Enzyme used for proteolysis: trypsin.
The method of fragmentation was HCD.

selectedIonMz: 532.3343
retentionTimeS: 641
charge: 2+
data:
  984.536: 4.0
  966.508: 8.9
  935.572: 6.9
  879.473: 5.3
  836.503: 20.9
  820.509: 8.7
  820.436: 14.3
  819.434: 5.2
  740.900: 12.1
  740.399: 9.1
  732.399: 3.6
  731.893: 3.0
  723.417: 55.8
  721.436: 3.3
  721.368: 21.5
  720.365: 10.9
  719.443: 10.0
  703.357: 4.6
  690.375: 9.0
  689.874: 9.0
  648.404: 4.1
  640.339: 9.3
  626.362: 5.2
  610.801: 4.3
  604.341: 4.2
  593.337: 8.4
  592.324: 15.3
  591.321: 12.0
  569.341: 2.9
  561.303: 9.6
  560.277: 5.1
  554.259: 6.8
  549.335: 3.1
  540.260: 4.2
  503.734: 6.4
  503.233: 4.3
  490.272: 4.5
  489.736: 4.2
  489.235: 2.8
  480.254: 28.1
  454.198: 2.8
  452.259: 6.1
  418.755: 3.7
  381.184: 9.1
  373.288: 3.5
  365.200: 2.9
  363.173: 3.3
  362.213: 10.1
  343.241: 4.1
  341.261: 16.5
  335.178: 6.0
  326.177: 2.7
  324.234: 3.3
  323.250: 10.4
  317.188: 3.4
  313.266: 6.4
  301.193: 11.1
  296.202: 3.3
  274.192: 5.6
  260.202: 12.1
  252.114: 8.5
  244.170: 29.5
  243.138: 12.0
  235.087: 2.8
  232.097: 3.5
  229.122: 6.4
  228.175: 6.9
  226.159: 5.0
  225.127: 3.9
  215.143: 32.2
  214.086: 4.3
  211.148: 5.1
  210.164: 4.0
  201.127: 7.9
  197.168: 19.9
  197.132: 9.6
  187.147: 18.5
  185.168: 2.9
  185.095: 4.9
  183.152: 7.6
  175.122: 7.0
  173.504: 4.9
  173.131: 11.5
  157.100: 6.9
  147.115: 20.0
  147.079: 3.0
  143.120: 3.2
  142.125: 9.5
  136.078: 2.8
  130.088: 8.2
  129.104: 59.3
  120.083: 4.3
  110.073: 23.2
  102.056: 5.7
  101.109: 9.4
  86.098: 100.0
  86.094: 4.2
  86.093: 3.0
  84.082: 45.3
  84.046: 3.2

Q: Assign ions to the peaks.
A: 84.05 is E-H2O immonium, 84.08 is K-NH3 immonium, 86.10 is L/I immonium, 101.11 is a1, 102.06 is E immonium, 129.10 is y1-H2O, 130.09 is y1-NH3, 147.12 is y1, 210.16 is b2-H2O, 211.15 is b2-NH3, 226.16 is y2-H2O, 228.18 is b2, 244.17 is y2, 313.27 is a3, 323.25 is b3-H2O, 324.23 is b3-NH3, 326.18 is int PEV, 341.26 is b3, 343.24 is y3, 362.21 is y7²⁺, 381.18 is int PGPE, 418.76 is y8²⁺, 480.25 is int PGPEV, 569.34 is y5, 626.36 is y6, 721.44 is b7, 723.42 is y7, 820.51 is b8, 836.50 is y8, 935.57 is y9

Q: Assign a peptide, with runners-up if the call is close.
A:
  KVLPGPEVPK | 0.99

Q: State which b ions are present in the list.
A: b2, b3, b7 and b8.

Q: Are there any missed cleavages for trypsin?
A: 1 left uncut: after K1.

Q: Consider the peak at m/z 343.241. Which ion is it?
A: The annotation at m/z 343.241 is y3, which stands for the last 3 residues (VPK), charge 1+.